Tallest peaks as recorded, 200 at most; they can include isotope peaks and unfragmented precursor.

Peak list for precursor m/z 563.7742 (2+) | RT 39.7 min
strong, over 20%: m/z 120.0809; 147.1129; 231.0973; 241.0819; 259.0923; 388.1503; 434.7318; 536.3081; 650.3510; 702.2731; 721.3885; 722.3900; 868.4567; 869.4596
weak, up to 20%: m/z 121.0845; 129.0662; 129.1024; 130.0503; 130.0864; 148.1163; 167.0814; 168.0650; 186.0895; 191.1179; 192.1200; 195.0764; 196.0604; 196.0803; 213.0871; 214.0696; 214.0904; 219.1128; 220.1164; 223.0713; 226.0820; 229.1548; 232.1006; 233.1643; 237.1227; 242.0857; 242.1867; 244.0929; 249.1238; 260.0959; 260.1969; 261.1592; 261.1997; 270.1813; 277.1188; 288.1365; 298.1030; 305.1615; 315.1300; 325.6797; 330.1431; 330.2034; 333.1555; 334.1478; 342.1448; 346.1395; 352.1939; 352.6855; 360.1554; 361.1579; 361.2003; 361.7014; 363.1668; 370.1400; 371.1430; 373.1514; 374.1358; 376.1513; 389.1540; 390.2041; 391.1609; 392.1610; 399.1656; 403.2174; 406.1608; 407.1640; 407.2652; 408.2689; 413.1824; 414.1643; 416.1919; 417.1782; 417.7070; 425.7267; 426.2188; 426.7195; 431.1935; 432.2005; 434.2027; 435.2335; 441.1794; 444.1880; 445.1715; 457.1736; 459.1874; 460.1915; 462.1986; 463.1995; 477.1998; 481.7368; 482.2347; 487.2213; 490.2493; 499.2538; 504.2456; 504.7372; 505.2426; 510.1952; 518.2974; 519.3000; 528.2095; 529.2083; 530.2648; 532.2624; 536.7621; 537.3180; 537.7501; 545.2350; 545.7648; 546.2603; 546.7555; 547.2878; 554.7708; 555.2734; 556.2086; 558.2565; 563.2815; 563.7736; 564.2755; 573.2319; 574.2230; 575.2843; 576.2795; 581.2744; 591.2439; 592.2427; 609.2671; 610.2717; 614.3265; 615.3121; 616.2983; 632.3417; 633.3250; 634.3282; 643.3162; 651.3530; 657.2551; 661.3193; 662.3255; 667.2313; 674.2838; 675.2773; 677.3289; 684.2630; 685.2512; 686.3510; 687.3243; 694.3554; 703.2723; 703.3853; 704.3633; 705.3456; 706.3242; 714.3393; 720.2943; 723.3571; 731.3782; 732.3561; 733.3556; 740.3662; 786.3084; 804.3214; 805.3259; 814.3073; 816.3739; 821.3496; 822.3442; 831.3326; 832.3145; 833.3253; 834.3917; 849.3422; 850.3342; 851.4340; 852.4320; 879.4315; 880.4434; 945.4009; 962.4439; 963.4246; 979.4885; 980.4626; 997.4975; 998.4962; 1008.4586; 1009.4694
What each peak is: 120.0809 = imm(F), 121.0845 = imm(F) iso1, 129.1024 = y1-H2O, 130.0864 = y1-NH3, 147.1129 = y1, 148.1163 = y1 iso1, 191.1179 = int. FA-CO, 192.1200 = int. FA-CO iso1, 219.1128 = int. FA, 220.1164 = int. FA iso1, 226.0820 = int. NE-H2O, 231.0973 = a2, 232.1006 = a2 iso1, 233.1643 = int. FL-CO, 241.0819 = b2-H2O, 242.0857 = b2-H2O iso1, 242.1867 = y2-H2O, 244.0929 = int. NE, 249.1238 = int. EF-CO, 259.0923 = b2, 260.0959 = b2 iso1, 260.1969 = y2, 261.1592 = int. FL, 261.1997 = y2 iso1, 277.1188 = int. EF, 315.1300 = int. ANE, 325.6797 = y5++, 333.1555 = int. FAN, 352.1939 = y6-H2O++, 352.6855 = y6-NH3++, 361.2003 = y6++, 361.7014 = y6++ iso1, 373.1514 = int. NEF-H2O, 388.1503 = b3-H2O, 389.1540 = b3-H2O iso1, 390.2041 = int. EFL, 391.1609 = int. NEF, 392.1610 = int. NEF iso1, 406.1608 = b3, 407.1640 = b3 iso1, 407.2652 = y3, 408.2689 = y3 iso1, 425.7267 = y7-H2O++, 426.2188 = y7-NH3++, 426.7195 = y7-NH3++ iso1, 434.7318 = y7++, 435.2335 = y7++ iso1, 459.1874 = b4-H2O, 460.1915 = b4-H2O iso1, 462.1986 = int. EFAN, 463.1995 = int. EFAN iso1, 477.1998 = b4, 490.2493 = y8-H2O++, 499.2538 = y8++, 504.2456 = int. NEFL, 518.2974 = y4-H2O, 519.3000 = y4-H2O iso1, 536.3081 = y4, 554.7708 = parent-H2O++, 555.2734 = parent-H2O++ iso1, 563.7736 = parent++, 573.2319 = b5-H2O, 591.2439 = b5, 632.3417 = y5-H2O, 633.3250 = y5-NH3, 634.3282 = y5-NH3 iso1, 650.3510 = y5, 651.3530 = y5 iso1, 702.2731 = b6-H2O, 703.2723 = b6-H2O iso1, 704.3633 = y6-NH3, 721.3885 = y6, 722.3900 = y6 iso1, 849.3422 = b7-H2O, 851.4340 = y7-NH3, 852.4320 = y7-NH3 iso1, 868.4567 = y7, 869.4596 = y7 iso1, 979.4885 = y8-H2O, 997.4975 = y8, 998.4962 = y8 iso1
Possible peptides:
#1 EEFANEFLK (prob. 99%)
PTMs: none | Elemental formula: C52H75N11O17 | Calculated mass: 1125.5342 Da | Bond coverage: 8 of 8 | Observed mass: 1125.534 Da

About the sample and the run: Sample conditions: run type: standard. Frag. method: HCD. The sample consists of synthetic peptides.